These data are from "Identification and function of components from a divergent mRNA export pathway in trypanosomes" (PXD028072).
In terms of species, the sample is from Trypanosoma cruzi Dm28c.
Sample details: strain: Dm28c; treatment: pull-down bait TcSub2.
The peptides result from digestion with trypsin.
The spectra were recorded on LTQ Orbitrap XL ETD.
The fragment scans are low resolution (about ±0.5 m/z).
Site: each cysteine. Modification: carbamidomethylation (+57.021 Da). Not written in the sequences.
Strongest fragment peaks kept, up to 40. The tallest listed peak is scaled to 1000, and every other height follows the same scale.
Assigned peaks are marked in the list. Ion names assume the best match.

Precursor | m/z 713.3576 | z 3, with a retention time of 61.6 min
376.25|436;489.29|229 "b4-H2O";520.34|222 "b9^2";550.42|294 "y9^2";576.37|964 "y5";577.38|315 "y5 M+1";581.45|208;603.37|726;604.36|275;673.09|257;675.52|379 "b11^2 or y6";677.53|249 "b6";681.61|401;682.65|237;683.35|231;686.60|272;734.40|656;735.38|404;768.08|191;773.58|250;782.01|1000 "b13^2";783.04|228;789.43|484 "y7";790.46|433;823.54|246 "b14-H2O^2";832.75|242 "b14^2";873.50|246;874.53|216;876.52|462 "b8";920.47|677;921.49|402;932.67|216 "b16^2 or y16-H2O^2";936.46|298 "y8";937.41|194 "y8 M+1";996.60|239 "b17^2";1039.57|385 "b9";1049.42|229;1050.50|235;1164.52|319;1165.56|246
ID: (+42.01)-LTLHGLAQYYM(+15.99)NVTEAQK
P(correct): 75%
Neutral mass: 2137.051 Da